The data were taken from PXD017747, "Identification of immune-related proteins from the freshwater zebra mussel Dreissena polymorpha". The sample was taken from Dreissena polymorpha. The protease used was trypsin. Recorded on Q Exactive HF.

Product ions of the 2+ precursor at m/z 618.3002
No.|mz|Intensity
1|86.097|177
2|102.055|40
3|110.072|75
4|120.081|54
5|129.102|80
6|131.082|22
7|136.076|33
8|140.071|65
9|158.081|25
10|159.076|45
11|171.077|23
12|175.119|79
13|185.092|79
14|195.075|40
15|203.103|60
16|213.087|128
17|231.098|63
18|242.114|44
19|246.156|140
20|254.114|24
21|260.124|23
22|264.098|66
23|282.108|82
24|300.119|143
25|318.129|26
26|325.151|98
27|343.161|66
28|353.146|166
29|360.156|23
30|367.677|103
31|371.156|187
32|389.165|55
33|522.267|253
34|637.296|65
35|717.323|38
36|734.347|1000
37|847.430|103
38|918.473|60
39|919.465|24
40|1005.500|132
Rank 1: not identified
Precursor neutral mass: 1234.586 Da